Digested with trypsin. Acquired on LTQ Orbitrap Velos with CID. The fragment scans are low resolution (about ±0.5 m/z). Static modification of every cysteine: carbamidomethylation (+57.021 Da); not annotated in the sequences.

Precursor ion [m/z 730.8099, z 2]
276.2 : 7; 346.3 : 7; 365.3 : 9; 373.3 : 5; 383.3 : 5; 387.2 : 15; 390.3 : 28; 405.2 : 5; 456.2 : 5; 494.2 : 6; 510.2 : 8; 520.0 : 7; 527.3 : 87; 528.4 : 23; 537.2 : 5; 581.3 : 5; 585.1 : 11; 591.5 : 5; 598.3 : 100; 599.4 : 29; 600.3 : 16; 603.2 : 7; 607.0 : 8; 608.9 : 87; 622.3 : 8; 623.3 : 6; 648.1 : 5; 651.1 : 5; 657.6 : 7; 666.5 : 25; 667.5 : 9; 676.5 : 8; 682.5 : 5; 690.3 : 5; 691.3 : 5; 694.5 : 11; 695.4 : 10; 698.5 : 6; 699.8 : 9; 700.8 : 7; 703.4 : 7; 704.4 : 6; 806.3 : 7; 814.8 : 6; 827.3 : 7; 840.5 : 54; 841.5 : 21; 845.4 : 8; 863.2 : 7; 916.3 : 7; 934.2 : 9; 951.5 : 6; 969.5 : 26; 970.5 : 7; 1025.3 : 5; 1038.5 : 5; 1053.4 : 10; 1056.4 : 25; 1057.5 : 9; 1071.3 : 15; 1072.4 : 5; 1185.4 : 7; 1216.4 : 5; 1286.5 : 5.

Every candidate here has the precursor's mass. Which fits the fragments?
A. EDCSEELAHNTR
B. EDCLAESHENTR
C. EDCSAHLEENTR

Pick A, EDCSEELAHNTR. Totals of matched b and y ions: 16 for A, 11 for B and 14 for C.

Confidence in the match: 99%
What each peak is:
| m/z | ion |
|---|---|
| 598.3 | y5 |
| 527.3 | y4 |
| 608.9 | y10²⁺ |
| 840.5 | y7 |
| 599.4 | y5 isotope |
| 390.3 | y3 |
| 969.5 | y8 |
| 1056.4 | y9 |
| 666.5 | y11²⁺ |
| 528.4 | y4 isotope |
| 841.5 | y7 isotope |
| 1071.3 | b9 |
| 387.2 | b3-H2O |
| 1053.4 | b9-H2O |
| 1057.5 | y9 isotope |
| 934.2 | b8 |
| 510.2 | y4-NH3 |
| 845.4 | b7-H2O |
| 863.2 | b7 |
| 970.5 | y8 isotope |
| 1185.4 | b10 |
| 603.2 | b5-H2O |
| 916.3 | b8-H2O |
| 276.2 | y2 |
| 951.5 | y8-H2O |
| 1038.5 | y9-H2O |
| 1286.5 | b11 |
| 1072.4 | b9 isotope |
| 581.3 | y5-NH3 |
| 1216.4 | y10 |
| 405.2 | b3 |